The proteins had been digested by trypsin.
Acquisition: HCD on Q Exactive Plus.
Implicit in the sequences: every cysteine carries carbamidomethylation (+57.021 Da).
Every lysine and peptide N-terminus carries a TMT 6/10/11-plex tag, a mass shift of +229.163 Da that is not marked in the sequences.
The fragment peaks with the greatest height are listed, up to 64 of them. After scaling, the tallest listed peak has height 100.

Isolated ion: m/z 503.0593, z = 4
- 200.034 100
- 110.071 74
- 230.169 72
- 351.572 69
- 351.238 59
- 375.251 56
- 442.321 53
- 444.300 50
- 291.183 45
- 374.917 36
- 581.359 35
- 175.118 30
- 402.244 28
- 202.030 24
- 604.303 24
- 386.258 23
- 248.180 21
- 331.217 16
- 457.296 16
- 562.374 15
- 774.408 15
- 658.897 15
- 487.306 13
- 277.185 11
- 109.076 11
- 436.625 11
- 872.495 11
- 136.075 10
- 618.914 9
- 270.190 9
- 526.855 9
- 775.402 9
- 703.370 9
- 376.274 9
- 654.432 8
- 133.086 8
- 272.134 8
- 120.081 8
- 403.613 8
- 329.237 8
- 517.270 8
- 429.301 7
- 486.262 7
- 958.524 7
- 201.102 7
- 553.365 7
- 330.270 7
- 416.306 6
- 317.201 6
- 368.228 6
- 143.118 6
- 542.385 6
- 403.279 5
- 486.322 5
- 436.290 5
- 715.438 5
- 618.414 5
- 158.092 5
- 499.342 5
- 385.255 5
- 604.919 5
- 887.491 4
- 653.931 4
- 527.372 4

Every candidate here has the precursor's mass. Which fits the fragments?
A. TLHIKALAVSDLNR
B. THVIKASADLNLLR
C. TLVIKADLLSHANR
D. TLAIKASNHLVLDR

A fits best. For the b and y ions, the match counts are 17 for A, 2 for B, 3 for C and 3 for D.

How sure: 99%
Fragment matches: 110.071 = Imm-H; 158.092 = y1-17; 175.118 = y1; 230.169 = intact tag; 272.134 = y2-17; 291.183 = b3^2; 331.217 = b1; 351.238 = b5^3; 351.572 = b5^3+i; 374.917 = b6^3; 402.244 = y3; 416.306 = a2; 429.301 = int. KA; 436.290 = b8^3; 444.300 = b2; 517.270 = y4; 542.385 = int. IKA; 553.365 = a3; 581.359 = b3; 604.303 = y5; 618.414 = b7^2; 653.931 = b8^2; 703.370 = y6; 774.408 = y7; 887.491 = y8; 958.524 = y9